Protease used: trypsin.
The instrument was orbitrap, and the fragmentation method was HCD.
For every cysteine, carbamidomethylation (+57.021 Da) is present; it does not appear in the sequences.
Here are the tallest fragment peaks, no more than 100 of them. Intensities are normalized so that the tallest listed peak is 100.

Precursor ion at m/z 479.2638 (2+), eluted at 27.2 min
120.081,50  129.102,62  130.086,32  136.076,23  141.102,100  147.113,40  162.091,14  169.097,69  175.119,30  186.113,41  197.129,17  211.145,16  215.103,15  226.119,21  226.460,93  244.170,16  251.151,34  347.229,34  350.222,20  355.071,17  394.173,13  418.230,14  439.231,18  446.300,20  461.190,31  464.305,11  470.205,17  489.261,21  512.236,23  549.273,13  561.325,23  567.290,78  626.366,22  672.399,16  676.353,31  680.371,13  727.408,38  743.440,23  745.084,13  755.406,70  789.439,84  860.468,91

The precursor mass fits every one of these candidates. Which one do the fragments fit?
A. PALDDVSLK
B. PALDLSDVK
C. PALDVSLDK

PALDDVSLK, choice A. Matching the b and y ions to the spectrum gives 9 for A, 6 for B and 6 for C.

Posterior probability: 99%
Peak annotations: y1-H2O at 129.102; y1-NH3 at 130.086; a2 at 141.102; y1 at 147.113; b2 at 169.097; y3 at 347.229; y4 at 446.300; b5 at 512.236; y5 at 561.325; y6 at 676.353; y7 at 789.439; y8 at 860.468